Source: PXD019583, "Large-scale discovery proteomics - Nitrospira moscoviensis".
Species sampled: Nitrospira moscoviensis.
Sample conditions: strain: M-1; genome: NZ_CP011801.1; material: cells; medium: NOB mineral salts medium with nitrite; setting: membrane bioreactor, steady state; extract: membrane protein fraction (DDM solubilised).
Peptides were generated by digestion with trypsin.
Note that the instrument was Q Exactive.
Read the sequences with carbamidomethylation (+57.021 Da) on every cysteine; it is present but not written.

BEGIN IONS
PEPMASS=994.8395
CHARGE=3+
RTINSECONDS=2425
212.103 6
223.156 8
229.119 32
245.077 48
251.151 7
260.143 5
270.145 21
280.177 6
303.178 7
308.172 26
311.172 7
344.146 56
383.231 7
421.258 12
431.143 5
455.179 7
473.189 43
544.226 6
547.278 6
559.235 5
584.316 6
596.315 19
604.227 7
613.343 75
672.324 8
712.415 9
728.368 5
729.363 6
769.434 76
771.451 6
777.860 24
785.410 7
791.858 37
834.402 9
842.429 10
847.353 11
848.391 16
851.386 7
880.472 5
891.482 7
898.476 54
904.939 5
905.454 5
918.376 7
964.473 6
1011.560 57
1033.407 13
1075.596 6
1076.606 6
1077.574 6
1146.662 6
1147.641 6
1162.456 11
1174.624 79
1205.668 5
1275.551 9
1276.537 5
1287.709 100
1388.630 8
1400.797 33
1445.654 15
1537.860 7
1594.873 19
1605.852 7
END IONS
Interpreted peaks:
y2 +QR: 303.178
y5 +PNV: 613.343
y6 +V: 712.415
y7 +G: 769.434
y8 +E: 898.476
y9 +L: 1011.560
y10 +Y: 1174.624
y11 +L: 1287.709
y12 +I: 1400.797
y13 +H: 1537.860
y14 +G: 1594.873
b2 +[Formyl]-SI: 229.119
b3 +D: 344.146
b4 +E: 473.189
b5 +M: 604.227
b7 +KD: 847.353
b9 +AD: 1033.407
b10 +E: 1162.456
b11 +L: 1275.551
b12 +I: 1388.630
b13 +G: 1445.654
b14++ +H: 791.858
b16++ +IL: 904.939
y5-NH3: 596.315
y8-H2O: 880.472
b4-H2O: 455.179
PN internal: 212.103
HI-CO internal: 223.156
DE internal: 245.077
HI internal: 251.151
MK internal: 260.143
IGH internal: 308.172
VPN internal: 311.172
LIGH internal: 421.258
DADE internal: 431.143
Match: [Formyl]-SIDEMKDADELIGHILYLEGVPNVQR, probability 0.80; alternatively S[Formyl]IDEMKDADELIGHILYLEGVPNVQR, probability 0.05
These differ only in where the modification sits.
From protein: Bacterioferritin (bfrB, A0A0K2G8K8)
Protein's organism: Nitrospira moscoviensis
Measured neutral mass: 2981.497 Da